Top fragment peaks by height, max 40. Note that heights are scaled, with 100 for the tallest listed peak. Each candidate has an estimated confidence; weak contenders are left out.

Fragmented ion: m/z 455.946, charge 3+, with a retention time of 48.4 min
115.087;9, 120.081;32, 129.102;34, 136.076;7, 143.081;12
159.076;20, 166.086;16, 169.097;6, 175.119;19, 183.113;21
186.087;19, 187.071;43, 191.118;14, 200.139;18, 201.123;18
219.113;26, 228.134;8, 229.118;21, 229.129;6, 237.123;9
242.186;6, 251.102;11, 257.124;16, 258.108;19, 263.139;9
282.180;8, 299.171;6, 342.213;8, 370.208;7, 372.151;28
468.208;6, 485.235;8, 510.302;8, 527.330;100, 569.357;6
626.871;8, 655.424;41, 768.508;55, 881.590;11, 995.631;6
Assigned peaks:
- y1 +R, 175.119
- y5, 527.330
- y6 +K, 655.424
- y7 +L, 768.508
- y8 +I, 881.590
- y9 +N, 995.631
- y11^2 +AA, 569.357
- y12^2 +D, 626.871
- b2 +ID, 229.118
- b5 +AAN, 485.235
- y2-NH3, 229.129
- y3-NH3, 342.213
- y5-NH3, 510.302
- b5-NH3, 468.208
- a2, 201.123
- AA-CO internal, 115.087
- AA internal, 143.081
- DA-CO internal, 159.076
- PA internal, 169.097
- AN internal, 186.087
- DA internal, 187.071
- NI-CO internal, 200.139
- NI internal, 228.134
- LK internal, 242.186
- AAN internal, 257.124
- DAA internal, 258.108
- PAL internal, 282.180
- ANI internal, 299.171
- AANI internal, 370.208
- DAAN internal, 372.151
What it could be:
1. IDAANILKPALAR, secure, 99%
PTMs: none | Elemental formula: C61H108N18O17 | Calculated mass: 1364.8140 Da | Cleavages seen: 8 of 12 | Cleavage: one end was not made by the enzyme

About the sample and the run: Origin (species): Synechococcus elongatus PCC 7942 = FACHB-805. The sample: strain: PCC 7942; material: isolated thylakoid membranes; genotype: wild type; medium: BG11; treatment: growth light (40 µmol photons m-2 s-1); time: 14 days. enzyme=trypsin. Mass spectrometer used: Q Exactive.